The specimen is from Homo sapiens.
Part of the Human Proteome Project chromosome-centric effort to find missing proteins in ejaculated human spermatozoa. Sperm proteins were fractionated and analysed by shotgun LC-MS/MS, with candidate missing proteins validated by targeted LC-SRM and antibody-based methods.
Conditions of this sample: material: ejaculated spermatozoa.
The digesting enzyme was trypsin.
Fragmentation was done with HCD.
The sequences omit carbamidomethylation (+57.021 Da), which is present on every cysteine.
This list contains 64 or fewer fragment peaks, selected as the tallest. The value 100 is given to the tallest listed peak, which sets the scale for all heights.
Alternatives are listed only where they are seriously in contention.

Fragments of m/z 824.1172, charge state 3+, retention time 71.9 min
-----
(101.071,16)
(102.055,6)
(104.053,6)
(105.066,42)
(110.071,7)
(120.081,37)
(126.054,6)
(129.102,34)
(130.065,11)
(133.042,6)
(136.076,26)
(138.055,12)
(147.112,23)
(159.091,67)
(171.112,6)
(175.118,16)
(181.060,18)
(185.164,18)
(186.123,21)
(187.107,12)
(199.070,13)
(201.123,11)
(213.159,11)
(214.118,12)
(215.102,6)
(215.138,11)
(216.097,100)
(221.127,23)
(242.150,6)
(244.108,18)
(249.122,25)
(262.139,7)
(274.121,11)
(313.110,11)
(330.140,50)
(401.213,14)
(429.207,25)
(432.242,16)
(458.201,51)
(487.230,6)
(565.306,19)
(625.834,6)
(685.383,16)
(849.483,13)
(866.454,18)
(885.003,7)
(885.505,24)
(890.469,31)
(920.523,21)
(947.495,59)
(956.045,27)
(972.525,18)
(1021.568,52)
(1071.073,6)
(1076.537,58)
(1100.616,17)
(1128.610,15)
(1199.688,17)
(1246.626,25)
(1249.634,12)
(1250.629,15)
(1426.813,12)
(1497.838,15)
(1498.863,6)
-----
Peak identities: 147.112 [y1 +K], 262.139 [y2 +D], 432.242 [y4 +GL], 685.383 [y7 +GPV], 885.505 [y9 +SL], 972.525 [y10 +S], 1100.616 [y11 +K], 1199.688 [y12 +V], 1426.813 [y14 +NI], 1497.838 [y15 +A], 849.483 [y17++ +SI], 885.003 [y18++ +A], 920.523 [y19++ +A], 956.045 [y20++ +A], 1021.568 [y21++ +M], 216.097 [b2 +SQ], 330.140 [b3 +N], 429.207 [b4 +V], 129.102 [y1-H2O], 199.070 [b2-NH3], 313.110 [b3-NH3], 401.213 [a4], 214.118 [int AAA], 274.121 [int MAA], 101.071 [immonium Q], 104.053 [immonium M]
Ranked matches:
1. SQNVMAAASIANIVKSSLGPVGLDK (0.99)
Mods: none | Calculated monoisotopic mass: 2469.3261 Da | Error: +1.5 ppm | Share of listed intensity explained: 44% | Protein match: T-complex protein 1 subunit alpha (TCP1, P17987) | Protein positions: 19-43 | Observed mass: 2469.330 Da | Order taken from the database: S1-Q2, S9-I10, N12-I13, S17-L18, G19-V21, G22-L23